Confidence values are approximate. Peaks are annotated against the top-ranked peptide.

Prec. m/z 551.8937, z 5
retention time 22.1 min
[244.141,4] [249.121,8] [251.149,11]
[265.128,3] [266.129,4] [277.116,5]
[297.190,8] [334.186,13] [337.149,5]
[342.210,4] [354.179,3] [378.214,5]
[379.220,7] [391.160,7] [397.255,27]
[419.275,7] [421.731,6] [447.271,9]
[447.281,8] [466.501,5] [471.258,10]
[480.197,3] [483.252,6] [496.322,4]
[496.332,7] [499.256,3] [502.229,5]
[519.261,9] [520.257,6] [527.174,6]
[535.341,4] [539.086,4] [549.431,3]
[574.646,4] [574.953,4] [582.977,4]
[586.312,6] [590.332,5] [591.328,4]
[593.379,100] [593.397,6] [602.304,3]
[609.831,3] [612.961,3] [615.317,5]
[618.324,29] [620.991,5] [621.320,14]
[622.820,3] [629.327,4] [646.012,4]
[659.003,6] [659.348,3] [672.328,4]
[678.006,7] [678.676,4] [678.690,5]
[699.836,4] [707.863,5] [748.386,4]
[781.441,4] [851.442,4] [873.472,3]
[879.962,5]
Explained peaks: y3 +HLK 397.26; y4 +V 496.32; y5 +P 593.38; y5++ 297.19; y7 +GM 781.44; b2 +FE 277.12; b3 +N 391.16; b4 +K 519.26; b5 +V 618.32; b14++ 873.47; b15+++ +D 620.99; b16+++ +N 659.00; b17+++ +G 678.01; b4-NH3 502.23; a2 249.12; a5 590.33; internal-HL 251.15; internal-PVH 334.19; internal-PVHL 447.27; internal-ENKV 471.26; internal-PEKQ 483.25
Assignment: FENKVPEKQKLFQEDNGMPVHLK (0.99)
Mods: none
Formula: C124H195N33O36S
From protein: Cytochrome c oxidase subunit 7A2, mitochondrial (Cox7a2, P48771)
Stretches of unproven order: F1-E2, P6-E14, H21-K23

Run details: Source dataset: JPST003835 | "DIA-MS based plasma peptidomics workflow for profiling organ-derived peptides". The sample was sourced from Mus musculus. Conditions of this sample: material: kidney; extract: endogenous peptide extract. The experiment did not involve protease digestion of the sample. Instrument | timsTOF HT.